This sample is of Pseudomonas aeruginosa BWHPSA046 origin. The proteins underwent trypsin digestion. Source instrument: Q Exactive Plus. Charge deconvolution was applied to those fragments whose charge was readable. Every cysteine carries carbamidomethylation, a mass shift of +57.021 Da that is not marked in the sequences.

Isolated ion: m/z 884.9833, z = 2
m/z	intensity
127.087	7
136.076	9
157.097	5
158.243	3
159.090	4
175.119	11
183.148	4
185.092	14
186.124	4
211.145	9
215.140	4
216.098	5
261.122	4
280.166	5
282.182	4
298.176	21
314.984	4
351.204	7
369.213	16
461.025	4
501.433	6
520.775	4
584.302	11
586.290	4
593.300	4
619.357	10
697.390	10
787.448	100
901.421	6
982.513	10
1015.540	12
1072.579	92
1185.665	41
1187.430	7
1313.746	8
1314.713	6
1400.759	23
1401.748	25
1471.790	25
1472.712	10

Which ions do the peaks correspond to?
136.076 (Imm-Y); 157.097 (a2); 175.119 (y1); 183.148 (PL-28 internal); 185.092 (b2); 211.145 (PL internal); 216.098 (SQ internal); 280.166 (b3-18); 282.182 (PLA internal); 298.176 (b3); 351.204 (b4-18); 369.213 (b4); 584.302 (b6); 619.357 (y5); 697.390 (b7); 787.448 (y7); 982.513 (b10); 1072.579 (y10); 1185.665 (y11); 1400.759 (y13); 1471.790 (y14)

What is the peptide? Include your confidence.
{"SPLASQLGEVPAPLYAR": "99%"}

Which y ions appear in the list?
y1, y5, y7, y10, y11, y13 and y14.

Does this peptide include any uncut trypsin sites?
No site was missed.